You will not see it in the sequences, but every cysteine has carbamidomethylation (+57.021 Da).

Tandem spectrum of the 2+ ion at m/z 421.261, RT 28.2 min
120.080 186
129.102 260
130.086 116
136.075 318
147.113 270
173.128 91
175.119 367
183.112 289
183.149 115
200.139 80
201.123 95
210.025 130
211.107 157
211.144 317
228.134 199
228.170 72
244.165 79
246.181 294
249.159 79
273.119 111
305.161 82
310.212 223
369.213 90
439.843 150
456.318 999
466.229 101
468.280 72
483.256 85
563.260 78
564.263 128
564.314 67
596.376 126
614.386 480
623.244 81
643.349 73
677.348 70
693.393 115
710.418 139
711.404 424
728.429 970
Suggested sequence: INGTPLVK
Confidence: very high, 99%
Other candidates: none found
Modified residues: none
Calculated mass: 840.5069 Da
Matched intensity: 69%
Cleavages seen: 6 of 7
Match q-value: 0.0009
Protein's organism: Homo sapiens
Measured neutral mass: 840.507 Da
Termini: one end was not made by the enzyme
Fragment annotation:
- y4, 456.32
- y7, 728.43
- y6, 614.39
- y7-NH3, 711.40
- internal PL, 211.14
- y2, 246.18
- y1, 147.11
- y1-H2O, 129.10
- internal PLV, 310.21
- b2, 228.13
- b2-NH3, 211.11
- y7-H2O, 710.42
- y6-H2O, 596.38
- y1-NH3, 130.09
- internal PL-CO, 183.15
- internal NGT, 273.12
- b5-NH3, 466.23
- internal GTPL, 369.21
- b5, 483.26
- a2, 200.14
- y2-H2O, 228.17

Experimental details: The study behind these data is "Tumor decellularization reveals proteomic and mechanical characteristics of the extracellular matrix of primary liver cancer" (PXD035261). Sample from Homo sapiens. The protease here was trypsin. MS2 spectra: HCD, acquired on Orbitrap Fusion Lumos.